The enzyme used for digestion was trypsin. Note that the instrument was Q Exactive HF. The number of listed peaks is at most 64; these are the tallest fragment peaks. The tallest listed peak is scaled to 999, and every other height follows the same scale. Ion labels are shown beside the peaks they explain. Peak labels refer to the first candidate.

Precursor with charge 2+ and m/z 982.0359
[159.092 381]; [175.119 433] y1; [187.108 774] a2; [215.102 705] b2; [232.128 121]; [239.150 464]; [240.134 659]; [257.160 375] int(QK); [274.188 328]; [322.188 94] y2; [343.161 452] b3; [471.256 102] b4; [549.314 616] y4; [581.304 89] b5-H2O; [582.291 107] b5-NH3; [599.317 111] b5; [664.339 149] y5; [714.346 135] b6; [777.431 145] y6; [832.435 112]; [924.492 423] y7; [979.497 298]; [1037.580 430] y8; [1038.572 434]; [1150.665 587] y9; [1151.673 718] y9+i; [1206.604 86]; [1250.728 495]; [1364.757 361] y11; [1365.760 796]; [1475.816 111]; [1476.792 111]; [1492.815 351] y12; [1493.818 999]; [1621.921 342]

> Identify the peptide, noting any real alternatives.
{"DVQKQDVLLFIDNIFR": 0.99}

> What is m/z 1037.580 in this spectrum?
Peak at m/z 1037.580, assigned y8: the last 8 residues (LFIDNIFR), charge 1+.

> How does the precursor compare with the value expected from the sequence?
The mass error is -0.1 ppm, as the calculated m/z is 982.0360.

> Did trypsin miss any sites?
1, on the C-terminal side of K4.